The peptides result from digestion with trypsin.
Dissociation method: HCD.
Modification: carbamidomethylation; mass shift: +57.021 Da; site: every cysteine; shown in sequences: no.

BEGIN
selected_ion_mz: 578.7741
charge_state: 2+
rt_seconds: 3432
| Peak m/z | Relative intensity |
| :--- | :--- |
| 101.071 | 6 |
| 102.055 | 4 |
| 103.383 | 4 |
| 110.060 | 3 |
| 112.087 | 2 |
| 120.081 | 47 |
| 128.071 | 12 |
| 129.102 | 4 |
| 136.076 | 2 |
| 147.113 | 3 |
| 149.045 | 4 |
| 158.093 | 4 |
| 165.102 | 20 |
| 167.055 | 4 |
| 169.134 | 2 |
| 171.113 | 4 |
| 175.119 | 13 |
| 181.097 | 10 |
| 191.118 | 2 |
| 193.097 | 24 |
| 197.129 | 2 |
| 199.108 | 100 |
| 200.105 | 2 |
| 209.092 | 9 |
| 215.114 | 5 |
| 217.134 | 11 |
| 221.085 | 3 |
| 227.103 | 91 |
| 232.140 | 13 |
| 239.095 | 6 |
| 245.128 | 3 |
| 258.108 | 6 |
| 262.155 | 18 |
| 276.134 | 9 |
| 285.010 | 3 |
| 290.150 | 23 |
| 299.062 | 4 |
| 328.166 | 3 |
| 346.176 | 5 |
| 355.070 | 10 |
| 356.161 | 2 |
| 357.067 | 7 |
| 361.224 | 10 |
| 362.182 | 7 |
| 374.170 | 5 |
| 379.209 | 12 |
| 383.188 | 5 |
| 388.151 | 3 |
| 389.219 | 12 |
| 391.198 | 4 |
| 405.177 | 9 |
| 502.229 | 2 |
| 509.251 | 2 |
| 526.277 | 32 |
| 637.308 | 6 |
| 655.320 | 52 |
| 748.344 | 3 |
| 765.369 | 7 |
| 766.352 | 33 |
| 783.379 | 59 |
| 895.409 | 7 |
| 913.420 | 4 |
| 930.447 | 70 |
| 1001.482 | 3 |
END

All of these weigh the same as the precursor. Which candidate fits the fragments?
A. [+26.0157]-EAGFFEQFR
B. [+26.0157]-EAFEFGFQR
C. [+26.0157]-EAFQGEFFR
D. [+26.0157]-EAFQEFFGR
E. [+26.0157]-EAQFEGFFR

[+26.0157]-EAFQEFFGR, option D.

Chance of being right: 90%
Explained peaks:
ion	m/z
y1 +R	175.119
y2 +G	232.140
y3 +F	379.209
y4 +F	526.277
y5 +E	655.320
y5(2+)	328.166
y6 +Q	783.379
y7 +F	930.447
y8 +A	1001.482
b2 +[+26.0157]-EA	227.103
b3 +F	374.170
b4 +Q	502.229
y1-NH3	158.093
y2-NH3	215.114
y3-NH3	362.182
y4-NH3	509.251
y5-H2O	637.308
y6-H2O	765.369
y6-NH3	766.352
y6-H2O(2+)	383.188
y7-NH3	913.420
b2-H2O	209.092
b3-H2O	356.161
a1	128.071
a2	199.108
a3	346.176
int QE	258.108
int FQ	276.134
int FQE	405.177
immonium Q	101.071
immonium E	102.055
immonium R-NH3	112.087
immonium F	120.081